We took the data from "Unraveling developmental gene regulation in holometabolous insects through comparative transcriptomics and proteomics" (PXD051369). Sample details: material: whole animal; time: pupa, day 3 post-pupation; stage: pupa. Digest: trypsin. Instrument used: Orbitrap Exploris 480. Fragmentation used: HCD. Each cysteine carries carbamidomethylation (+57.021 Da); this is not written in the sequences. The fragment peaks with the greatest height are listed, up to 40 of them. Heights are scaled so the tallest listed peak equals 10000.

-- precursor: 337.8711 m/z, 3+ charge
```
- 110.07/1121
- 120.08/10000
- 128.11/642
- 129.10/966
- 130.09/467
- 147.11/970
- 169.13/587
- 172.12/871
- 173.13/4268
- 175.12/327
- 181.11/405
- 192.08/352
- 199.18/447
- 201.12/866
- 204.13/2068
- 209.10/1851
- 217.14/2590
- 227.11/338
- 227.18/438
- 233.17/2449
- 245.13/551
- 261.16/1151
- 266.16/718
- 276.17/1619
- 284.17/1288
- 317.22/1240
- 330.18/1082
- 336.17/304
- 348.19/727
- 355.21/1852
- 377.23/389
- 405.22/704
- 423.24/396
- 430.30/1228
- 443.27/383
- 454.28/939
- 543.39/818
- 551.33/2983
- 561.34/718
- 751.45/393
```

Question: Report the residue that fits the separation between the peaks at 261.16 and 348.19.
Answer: Between the peaks lies a gap of 87.03, matching serine (S), for which the residue mass is 87.03.

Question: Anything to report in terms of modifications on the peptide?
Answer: No.

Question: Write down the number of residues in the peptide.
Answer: Number of residues: 9.

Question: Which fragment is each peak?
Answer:
y1 147.11
y2 284.17
y3 355.21
y4 454.28
y5 551.33
y5++ 276.17
y7 751.45
b2 261.16
b3 348.19
y1-H2O 129.10
y1-NH3 130.09
y2-H2O 266.16
b3-H2O 330.18
b4-H2O 443.27
a2 233.17
internal LS-CO 173.13
internal AH-CO 181.11
internal LS 201.12
internal AH 209.10
internal PVAH 405.22
imm. H 110.07
imm. F 120.08

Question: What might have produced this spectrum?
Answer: FLSLPVAHK
Conf.: 99%